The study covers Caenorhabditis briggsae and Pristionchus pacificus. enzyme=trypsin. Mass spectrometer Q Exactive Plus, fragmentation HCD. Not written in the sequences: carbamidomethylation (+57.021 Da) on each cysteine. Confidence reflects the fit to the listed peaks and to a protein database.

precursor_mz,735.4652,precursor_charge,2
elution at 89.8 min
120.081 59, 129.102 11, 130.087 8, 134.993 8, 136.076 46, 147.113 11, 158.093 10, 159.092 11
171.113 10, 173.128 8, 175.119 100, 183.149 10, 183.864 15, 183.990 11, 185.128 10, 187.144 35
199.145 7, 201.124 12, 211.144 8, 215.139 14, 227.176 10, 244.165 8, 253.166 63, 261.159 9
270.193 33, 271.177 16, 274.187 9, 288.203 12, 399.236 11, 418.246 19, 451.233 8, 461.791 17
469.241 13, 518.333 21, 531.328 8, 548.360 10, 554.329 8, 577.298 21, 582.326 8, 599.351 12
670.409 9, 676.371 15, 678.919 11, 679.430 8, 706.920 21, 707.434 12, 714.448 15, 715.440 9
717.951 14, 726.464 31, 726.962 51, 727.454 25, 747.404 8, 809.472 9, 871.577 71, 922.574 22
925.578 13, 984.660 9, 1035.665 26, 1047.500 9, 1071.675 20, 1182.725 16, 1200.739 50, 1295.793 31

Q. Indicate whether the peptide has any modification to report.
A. Negative.

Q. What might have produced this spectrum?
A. LRESLPLILFLR - almost certain, 99%

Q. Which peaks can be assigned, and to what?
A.
175.119	y(1)
871.577	y(7)
253.166	b(2)-NH3
120.081	immonium F
726.962	parent-H2O++ isotope
1200.739	y(10)
270.193	b(2)
726.464	parent-H2O++
1035.665	b(9)
922.574	b(8)
518.333	b(9)++
418.246	y(3)-NH3
461.791	b(8)++
1182.725	b(10)
271.177	y(2)-NH3
469.241	b(4)-NH3
201.124	internal-SL
599.351	b(5)
288.203	y(2)
399.236	b(3)
678.919	y(11)++
548.360	y(4)
158.093	y(1)-NH3
227.176	internal-LI
183.149	internal-LP-CO
261.159	internal-LF
670.409	y(11)-NH3++
984.660	y(8)
531.328	y(4)-NH3
582.326	b(5)-NH3
211.144	internal-LP
173.128	internal-SL-CO

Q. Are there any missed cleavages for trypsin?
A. The sequence shows 1: after R2.

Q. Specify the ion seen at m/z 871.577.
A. Peak at m/z 871.577, assigned y(7): the last 7 residues (PLILFLR), charge 1+.